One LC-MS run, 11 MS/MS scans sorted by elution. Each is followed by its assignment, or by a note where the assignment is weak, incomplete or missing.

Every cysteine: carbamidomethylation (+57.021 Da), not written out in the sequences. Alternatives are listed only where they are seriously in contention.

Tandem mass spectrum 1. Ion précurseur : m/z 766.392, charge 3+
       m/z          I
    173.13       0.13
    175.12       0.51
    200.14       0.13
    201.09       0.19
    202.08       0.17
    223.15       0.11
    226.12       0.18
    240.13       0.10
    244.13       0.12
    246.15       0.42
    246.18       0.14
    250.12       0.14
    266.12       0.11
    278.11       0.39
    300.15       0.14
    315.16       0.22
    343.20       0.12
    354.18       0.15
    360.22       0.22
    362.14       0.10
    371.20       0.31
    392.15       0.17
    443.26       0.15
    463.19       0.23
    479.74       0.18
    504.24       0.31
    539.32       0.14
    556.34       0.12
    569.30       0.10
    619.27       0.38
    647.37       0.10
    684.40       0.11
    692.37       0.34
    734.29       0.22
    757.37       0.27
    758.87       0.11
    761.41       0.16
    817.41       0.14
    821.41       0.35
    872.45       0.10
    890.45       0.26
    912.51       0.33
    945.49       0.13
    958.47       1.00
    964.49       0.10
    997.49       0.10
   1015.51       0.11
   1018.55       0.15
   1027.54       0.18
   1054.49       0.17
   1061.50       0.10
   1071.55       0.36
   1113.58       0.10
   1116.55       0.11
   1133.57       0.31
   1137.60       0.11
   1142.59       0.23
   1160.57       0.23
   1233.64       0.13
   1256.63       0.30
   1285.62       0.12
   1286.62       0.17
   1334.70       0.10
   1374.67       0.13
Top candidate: KSNLLM[+15.9949]NFTVDKENSTVNVK (prob. 99%)
Explained intensity: 18% | Cleavages seen: 11 of 19 | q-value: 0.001 | From protein: Activator of Hsp90 ATPase 1 family protein (Fjoh_2147, A5FHZ1) | Taxon: Flavobacterium johnsoniae | Neutral mass: 2296.154 Da
What each peak is:
y2: 246.18
y3-NH3: 343.20
y3: 360.22
b4: 443.26
b5-NH3: 539.32
b5: 556.34
y6: 647.37
y7: 761.41
b7: 817.41
y8-H2O: 872.45
y8: 890.45
b8: 964.49
y9: 1018.55
y10-NH3: 1116.55
y10: 1133.57

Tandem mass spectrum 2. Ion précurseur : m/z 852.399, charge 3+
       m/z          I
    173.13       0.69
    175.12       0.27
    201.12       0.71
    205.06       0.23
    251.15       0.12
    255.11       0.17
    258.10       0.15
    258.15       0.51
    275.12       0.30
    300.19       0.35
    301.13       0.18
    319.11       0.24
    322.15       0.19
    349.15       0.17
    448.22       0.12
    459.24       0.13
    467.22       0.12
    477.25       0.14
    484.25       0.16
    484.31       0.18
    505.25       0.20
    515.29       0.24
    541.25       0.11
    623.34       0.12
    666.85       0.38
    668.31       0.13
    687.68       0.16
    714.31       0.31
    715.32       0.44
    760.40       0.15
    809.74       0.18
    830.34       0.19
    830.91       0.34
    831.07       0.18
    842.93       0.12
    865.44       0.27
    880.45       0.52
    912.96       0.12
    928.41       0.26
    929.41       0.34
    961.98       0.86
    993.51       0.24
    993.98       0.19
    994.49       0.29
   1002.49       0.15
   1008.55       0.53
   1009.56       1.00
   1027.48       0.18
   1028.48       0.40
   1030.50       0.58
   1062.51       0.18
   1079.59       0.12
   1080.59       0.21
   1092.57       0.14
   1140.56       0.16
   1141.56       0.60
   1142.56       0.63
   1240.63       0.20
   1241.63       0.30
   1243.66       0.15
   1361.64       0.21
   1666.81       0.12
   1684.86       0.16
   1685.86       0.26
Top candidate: GM[+15.9949]NLHYVVNDTSDRILYPEM[+15.9949]R (prob. 90%)
Explained intensity: 24% | Cleavages seen: 6 of 20 | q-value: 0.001 | From protein: Assimilatory nitrate reductase (NADH) beta subunit / assimilatory nitrate reductase (NADH) alpha subunit apoprotein (Fjoh_4633, A5FAY2) | Taxon: Flavobacterium johnsoniae | Neutral mass: 2554.175 Da
What each peak is:
y1: 175.12
b2: 205.06
b3-CH4SO: 255.11
y2-CH4SO: 258.15
b3: 319.11
y2: 322.15
y4-CH4SO: 484.25
b5-CH4SO: 505.25
b6-CH4SO: 668.31
y6-CH4SO: 760.40
parent-CH4SO³⁺: 831.07
y16-CH4SO²⁺: 961.98
y16²⁺: 993.98
y17-CH4SO²⁺: 1030.50
y17²⁺: 1062.51

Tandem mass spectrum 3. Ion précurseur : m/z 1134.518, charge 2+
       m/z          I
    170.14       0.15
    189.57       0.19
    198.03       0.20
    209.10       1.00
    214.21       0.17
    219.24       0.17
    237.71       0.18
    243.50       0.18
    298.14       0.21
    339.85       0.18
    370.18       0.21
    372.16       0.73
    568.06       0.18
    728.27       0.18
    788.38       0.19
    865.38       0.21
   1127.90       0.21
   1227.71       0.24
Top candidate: AHYPAEYM[+15.9949]AAVLSNNMNDIK (prob. 35%); else AHYPAEYMAAVLSNNM[+15.9949]NDIK (prob. 20%)
The peaks do not settle the modification site.
Neutral mass: 2267.021 Da
What each peak is, assuming the first:
b2: 209.10
int PAE: 298.14
b3: 372.16

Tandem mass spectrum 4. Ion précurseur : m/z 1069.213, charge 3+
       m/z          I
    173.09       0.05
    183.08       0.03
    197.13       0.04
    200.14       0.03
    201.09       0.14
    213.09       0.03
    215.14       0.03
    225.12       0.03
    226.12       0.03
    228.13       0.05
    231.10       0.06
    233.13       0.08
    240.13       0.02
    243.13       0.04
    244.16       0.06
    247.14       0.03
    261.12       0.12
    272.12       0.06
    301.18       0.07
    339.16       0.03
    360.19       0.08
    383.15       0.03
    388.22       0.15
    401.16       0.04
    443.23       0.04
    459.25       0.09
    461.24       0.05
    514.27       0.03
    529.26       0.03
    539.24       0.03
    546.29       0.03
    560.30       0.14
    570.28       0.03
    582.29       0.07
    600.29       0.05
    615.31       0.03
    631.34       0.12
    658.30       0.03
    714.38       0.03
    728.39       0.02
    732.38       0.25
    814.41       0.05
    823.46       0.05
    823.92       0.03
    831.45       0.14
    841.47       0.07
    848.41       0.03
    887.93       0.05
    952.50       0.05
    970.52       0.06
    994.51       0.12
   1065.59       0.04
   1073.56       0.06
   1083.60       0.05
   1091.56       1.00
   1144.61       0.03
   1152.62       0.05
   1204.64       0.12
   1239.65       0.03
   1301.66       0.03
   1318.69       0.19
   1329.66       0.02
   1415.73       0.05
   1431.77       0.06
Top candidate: EAAEKAKIELSSSAETEINLPYVTATASGPK (prob. 99%)
Explained intensity: 90% | Cleavages seen: 23 of 30 | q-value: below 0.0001 | From protein: Chaperone protein DnaK (dnaK, A5FGL1) | Taxon: Flavobacterium johnsoniae | Neutral mass: 3204.617 Da
What each peak is:
a2: 173.09
b2-H2O: 183.08
int KA: 200.14
b2: 201.09
int ET-H2O: 213.09
int IE-CO: 215.14
int IE-H2O: 225.12
int IN: 228.13
int ET: 231.10
int PY-CO: 233.13
int IE: 243.13
y2: 244.16
int PY: 261.12
b3: 272.12
y3: 301.18
int PYV: 360.19
b4-H2O: 383.15
y4: 388.22
b4: 401.16
y5: 459.25
int PYVT: 461.24
b5: 529.26
y11²⁺: 546.29
y6: 560.30
b6-H2O: 582.29
b6: 600.29
y7: 631.34
y8-H2O: 714.38
b7: 728.39
y8: 732.38
b16-H2O²⁺: 814.41
b8-H2O: 823.46
y9: 831.45
b8: 841.47
b17²⁺: 887.93
b9-H2O: 952.50
b9: 970.52
y10: 994.51
b10-H2O: 1065.59
y11-H2O: 1073.56
b10: 1083.60
y11: 1091.56
b11-H2O: 1152.62
y12: 1204.64
y13-NH3: 1301.66
y13: 1318.69
b14: 1415.73
y14: 1431.77

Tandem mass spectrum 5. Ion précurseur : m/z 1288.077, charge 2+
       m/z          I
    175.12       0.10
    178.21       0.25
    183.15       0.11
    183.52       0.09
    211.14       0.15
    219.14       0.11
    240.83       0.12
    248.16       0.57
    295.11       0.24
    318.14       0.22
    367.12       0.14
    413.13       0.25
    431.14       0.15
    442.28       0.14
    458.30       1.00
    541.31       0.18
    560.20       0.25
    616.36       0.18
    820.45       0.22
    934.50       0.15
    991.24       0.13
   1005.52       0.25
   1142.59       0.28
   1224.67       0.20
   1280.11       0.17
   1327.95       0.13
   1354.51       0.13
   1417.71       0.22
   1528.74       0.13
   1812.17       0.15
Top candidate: EDADFM[+15.9949]FASQGAFHANGFGTPITK (prob. 90%)
Explained intensity: 65% | Cleavages seen: 9 of 23 | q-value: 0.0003 | From protein: AB hydrolase-1 domain-containing protein (Fjoh_4027, A5FCM6) | Taxon: Flavobacterium johnsoniae | Neutral mass: 2574.139 Da
What each peak is:
int PI-CO: 183.15
int PI: 211.14
y2: 248.16
int FM[+15.9949]: 295.11
b4-H2O: 413.13
b4: 431.14
y4: 458.30
b5-H2O: 560.20
y6: 616.36
y8: 820.45
y9: 934.50
y10: 1005.52
y11: 1142.59
y14: 1417.71
y15-NH3: 1528.74

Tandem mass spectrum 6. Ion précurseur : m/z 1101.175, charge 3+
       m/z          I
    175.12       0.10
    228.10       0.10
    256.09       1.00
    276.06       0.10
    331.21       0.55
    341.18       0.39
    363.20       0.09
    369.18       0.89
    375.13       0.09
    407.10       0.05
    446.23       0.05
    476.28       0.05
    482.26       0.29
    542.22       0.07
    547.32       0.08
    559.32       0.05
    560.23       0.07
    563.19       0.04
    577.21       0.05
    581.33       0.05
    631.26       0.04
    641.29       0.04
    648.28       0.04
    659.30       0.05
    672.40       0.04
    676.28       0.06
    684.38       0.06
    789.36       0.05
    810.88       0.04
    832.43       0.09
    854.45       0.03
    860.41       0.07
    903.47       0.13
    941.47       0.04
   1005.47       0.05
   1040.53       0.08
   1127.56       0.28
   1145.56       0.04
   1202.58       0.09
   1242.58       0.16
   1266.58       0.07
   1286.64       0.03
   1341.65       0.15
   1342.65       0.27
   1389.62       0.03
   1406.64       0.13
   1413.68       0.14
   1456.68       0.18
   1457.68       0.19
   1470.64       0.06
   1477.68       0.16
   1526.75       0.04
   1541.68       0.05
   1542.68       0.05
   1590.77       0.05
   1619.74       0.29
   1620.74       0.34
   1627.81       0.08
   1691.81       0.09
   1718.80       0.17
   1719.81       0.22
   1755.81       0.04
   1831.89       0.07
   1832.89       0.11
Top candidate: LGMCDVIVSGGSEAAVTIAGM[+15.9949]GGFSSM[+15.9949]HALSTR (prob. 90%)
Explained intensity: 20% | Cleavages seen: 13 of 32 | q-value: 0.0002 | From protein: 3-oxoacyl-[acyl-carrier-protein] synthase 2 (Fjoh_1138, A5FKU8) | Taxon: Flavobacterium johnsoniae | Neutral mass: 3300.503 Da
What each peak is:
y1: 175.12
y3: 363.20
y4: 476.28
y5: 547.32
b5: 577.21
a6: 648.28
b6: 676.28
y6: 684.38
b7: 789.36
y8-CH4SO: 854.45
y9-CH4SO: 941.47
y9: 1005.47
y11-CH4SO: 1145.56
y12-CH4SO: 1202.58
y12: 1266.58
y14-CH4SO: 1406.64
y14: 1470.64
y15-CH4SO: 1477.68
y15: 1541.68
y15 isotope: 1542.68
y16-CH4SO: 1590.77
y17-CH4SO: 1691.81
y17: 1755.81
b19: 1831.89
b19 isotope: 1832.89

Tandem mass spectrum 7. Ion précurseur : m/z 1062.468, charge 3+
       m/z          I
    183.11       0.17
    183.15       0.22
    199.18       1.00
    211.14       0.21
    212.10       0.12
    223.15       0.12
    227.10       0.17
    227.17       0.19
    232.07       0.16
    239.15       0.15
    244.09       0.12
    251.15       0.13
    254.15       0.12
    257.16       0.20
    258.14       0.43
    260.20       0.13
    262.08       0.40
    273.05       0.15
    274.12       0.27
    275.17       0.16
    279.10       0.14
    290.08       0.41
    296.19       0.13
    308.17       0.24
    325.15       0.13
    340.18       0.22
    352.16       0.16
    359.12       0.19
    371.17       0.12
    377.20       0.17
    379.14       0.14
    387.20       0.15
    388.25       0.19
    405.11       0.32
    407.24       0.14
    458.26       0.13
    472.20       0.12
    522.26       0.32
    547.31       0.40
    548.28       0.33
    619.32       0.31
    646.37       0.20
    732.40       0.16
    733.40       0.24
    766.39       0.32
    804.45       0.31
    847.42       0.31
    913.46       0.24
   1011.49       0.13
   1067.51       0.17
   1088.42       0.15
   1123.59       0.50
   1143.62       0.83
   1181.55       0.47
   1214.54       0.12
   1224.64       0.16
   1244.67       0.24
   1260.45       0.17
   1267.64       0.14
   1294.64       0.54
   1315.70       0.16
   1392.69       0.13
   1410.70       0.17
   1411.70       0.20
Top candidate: ILCEDGADLDYEDHEGETPLFFACLQK (prob. 90%)
Explained intensity: 36% | Cleavages seen: 11 of 26 | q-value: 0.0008 | From protein: Ankyrin (Fjoh_0898, A5FLJ0) | Taxon: Flavobacterium johnsoniae | Neutral mass: 3184.382 Da
What each peak is:
a2: 199.18
b2: 227.17
int DGA: 244.09
y2-H2O: 257.16
y2-NH3: 258.14
y2: 275.17
int DGAD: 359.12
int FAC: 379.14
b3: 387.20
y3: 388.25
int CED: 405.11
y4: 548.28
y5: 619.32
y6: 766.39
y7: 913.46
y9: 1123.59
y10: 1224.64
y12-H2O: 1392.69
y12: 1410.70
y12 isotope: 1411.70

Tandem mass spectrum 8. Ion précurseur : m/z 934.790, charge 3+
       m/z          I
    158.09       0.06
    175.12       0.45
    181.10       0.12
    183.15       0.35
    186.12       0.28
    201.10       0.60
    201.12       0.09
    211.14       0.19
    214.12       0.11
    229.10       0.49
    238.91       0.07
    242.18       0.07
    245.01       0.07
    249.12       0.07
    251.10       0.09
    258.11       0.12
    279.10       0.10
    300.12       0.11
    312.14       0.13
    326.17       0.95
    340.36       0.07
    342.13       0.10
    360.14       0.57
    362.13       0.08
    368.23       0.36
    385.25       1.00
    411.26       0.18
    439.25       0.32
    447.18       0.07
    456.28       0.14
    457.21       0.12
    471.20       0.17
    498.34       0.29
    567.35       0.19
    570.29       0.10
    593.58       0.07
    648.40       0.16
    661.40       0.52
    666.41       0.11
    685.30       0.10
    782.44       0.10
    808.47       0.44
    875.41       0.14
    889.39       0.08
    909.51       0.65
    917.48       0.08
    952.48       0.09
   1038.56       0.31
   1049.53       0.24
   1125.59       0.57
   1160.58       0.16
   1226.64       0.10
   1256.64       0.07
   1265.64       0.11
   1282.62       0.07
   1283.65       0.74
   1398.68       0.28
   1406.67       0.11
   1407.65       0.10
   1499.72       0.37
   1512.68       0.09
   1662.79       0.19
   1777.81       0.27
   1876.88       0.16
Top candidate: MPMPIDLKVDYTDGTSETFYIPLR (prob. 99%)
Explained intensity: 77% | Cleavages seen: 18 of 23 | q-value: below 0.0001 | From protein: Peptidase family M1, membrane alanine aminopeptidase (Fjoh_1191, A5FKP8) | Taxon: Flavobacterium johnsoniae | Neutral mass: 2801.348 Da
What each peak is:
y1-NH3: 158.09
y1: 175.12
int PI-CO: 183.15
a2: 201.10
int PI: 211.14
b2: 229.10
int LK: 242.18
int TF: 249.12
int DY-CO: 251.10
int DY: 279.10
int PID: 326.17
b3-H2O: 342.13
b3: 360.14
y3-NH3: 368.23
y3: 385.25
int PIDL: 439.25
int DLKV: 456.28
int MPID: 457.21
y4: 498.34
int PIDLK: 567.35
y5: 661.40
int PIDLKV: 666.41
b6: 685.30
y6: 808.47
y7: 909.51
y8: 1038.56
y9: 1125.59
y10: 1226.64
y11-H2O: 1265.64
y11: 1283.65
y12: 1398.68
y13: 1499.72
y14: 1662.79
y15: 1777.81
y16: 1876.88

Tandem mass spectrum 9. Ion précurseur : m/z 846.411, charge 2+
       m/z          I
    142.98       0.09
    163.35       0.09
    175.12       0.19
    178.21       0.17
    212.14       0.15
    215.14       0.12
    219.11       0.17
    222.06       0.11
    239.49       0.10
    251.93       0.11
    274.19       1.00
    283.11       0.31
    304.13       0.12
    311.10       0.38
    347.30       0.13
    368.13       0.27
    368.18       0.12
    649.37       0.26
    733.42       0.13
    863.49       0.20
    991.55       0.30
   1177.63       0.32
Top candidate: M[+15.9949]YGFWQTILFDVR (prob. 99%)
Explained intensity: 72% | Cleavages seen: 8 of 12 | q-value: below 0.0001 | From protein: Truncated hemoglobins-like protein (Fjoh_1904, A5FIM9) | Taxon: Flavobacterium johnsoniae | Neutral mass: 1690.807 Da
What each peak is:
y1: 175.12
int TI: 215.14
y2: 274.19
a2: 283.11
b3-CH4SO: 304.13
b2: 311.10
b3: 368.13
y5: 649.37
y7: 863.49
y8: 991.55
y9: 1177.63

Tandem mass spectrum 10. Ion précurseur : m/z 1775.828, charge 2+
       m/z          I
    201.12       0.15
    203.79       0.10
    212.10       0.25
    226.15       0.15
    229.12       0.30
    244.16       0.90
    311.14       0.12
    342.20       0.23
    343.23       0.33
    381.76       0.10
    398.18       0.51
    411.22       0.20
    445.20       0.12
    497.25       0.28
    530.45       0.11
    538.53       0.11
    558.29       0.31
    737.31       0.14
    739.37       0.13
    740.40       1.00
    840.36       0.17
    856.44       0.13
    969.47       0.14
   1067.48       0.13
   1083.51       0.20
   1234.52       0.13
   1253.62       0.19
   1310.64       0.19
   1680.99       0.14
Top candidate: DLLSFYEYDGDNGPVVQGSALGGLNNDPNWVPK (prob. 90%)
Explained intensity: 80% | Cleavages seen: 10 of 32 | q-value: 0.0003 | From protein: Elongation factor Tu (tuf, A5FIJ9) | Taxon: Flavobacterium johnsoniae | Neutral mass: 3549.641 Da
What each peak is:
a2: 201.12
int PN: 212.10
y2-H2O: 226.15
b2: 229.12
y2: 244.16
int FY: 311.14
b3: 342.20
y3: 343.23
int PNW: 398.18
b4-H2O: 411.22
int PNWV: 497.25
b5-H2O: 558.29
b6: 739.37
y6: 740.40
y8: 969.47
y9: 1083.51
y11: 1253.62
y12: 1310.64

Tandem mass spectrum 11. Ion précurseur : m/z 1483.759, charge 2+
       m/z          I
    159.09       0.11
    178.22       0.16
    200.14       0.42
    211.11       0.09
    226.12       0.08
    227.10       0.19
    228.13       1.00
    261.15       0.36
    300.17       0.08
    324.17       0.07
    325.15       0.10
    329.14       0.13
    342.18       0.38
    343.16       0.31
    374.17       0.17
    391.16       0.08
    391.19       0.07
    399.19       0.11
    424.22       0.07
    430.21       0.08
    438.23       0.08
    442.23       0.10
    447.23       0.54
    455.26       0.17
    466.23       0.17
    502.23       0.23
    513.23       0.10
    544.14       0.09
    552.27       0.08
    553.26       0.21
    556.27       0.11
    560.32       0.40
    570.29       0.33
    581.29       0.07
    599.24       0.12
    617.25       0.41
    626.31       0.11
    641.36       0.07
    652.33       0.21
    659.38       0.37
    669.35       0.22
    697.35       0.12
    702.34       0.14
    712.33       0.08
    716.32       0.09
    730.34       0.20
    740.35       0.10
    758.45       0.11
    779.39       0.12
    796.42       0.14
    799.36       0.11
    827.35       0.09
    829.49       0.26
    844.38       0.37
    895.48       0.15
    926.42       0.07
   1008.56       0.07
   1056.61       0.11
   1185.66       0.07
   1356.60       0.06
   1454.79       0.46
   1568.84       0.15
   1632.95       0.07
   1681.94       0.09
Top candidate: NLNLDVPEFQDLNPTAENIAVVIWNK (prob. 99%)
Explained intensity: 75% | Cleavages seen: 15 of 25 | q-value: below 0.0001 | From protein: 6-carboxy-5,6,7,8-tetrahydropterin synthase (Fjoh_0268, A5FNA9) | Taxon: Flavobacterium johnsoniae | Neutral mass: 2965.503 Da
What each peak is:
immonium W: 159.09
a2: 200.14
b2-NH3: 211.11
int PE: 227.10
b2: 228.13
y2: 261.15
int IW: 300.17
b3-H2O: 324.17
b3-NH3: 325.15
b3: 342.18
int NLD: 343.16
int PEF: 374.17
int FQD: 391.16
int PTAE: 399.19
y3-NH3: 430.21
b4-NH3: 438.23
int NLDV: 442.23
y3: 447.23
b4: 455.26
int PEFQ: 502.23
int PTAEN: 513.23
b5-H2O: 552.27
b5-NH3: 553.26
y4: 560.32
b5: 570.29
int PEFQD: 617.25
int PTAENI: 626.31
a6: 641.36
b6-NH3: 652.33
y5: 659.38
b6: 669.35
int PEFQDL: 730.34
y6: 758.45
y7: 829.49
y9: 1056.61
y10: 1185.66
y13: 1454.79
y14: 1568.84

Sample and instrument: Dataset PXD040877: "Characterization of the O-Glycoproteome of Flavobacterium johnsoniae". organism=Flavobacterium johnsoniae UW101. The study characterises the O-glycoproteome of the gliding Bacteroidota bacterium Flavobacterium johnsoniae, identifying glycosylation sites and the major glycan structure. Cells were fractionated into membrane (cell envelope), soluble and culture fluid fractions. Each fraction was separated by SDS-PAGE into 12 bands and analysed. The sample: strain: UW101; material: soluble fraction; extract: SDS-PAGE gel bands, trypsin digest. The enzyme used for digestion was trypsin. Mass spectrometer used: Orbitrap Fusion Lumos.